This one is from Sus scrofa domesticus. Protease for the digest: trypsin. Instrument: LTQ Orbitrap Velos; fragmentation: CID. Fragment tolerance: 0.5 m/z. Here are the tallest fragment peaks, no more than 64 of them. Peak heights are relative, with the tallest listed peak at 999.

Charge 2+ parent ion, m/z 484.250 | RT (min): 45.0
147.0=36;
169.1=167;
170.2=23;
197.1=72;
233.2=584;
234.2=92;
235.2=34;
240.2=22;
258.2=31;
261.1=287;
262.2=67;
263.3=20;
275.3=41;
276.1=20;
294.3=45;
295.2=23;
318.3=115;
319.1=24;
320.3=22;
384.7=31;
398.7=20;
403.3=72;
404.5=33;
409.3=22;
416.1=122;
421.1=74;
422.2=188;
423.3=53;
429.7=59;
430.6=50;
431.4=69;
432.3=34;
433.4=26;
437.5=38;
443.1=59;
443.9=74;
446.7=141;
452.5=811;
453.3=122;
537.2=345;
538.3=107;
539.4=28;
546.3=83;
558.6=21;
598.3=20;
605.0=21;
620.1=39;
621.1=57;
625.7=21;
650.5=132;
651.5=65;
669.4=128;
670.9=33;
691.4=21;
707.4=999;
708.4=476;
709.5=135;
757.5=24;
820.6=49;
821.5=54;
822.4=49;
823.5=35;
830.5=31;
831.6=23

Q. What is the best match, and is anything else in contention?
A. M(+15.99)LGIDFQK 99%

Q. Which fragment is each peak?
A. 147.0 = y1, 233.2 = a2, 258.2 = y2-NH3, 261.1 = b2, 275.3 = y2, 318.3 = b3, 422.2 = y3, 423.3 = y3 isotope, 431.4 = b4, 537.2 = y4, 538.3 = y4 isotope, 546.3 = b5, 650.5 = y5, 651.5 = y5 isotope, 707.4 = y6, 708.4 = y6 isotope, 820.6 = y7, 821.5 = b7

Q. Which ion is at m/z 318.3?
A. m/z 318.3 corresponds to b3, i.e. the first 3 residues (MLG), charge 1+.

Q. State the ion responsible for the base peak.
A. The annotation at m/z 707.4 is y6, which stands for the last 6 residues (GIDFQK), charge 1+.

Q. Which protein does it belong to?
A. Cytochrome c oxidase subunit (COX6B2, A0A8D0ZCX2), residues 1 to 8.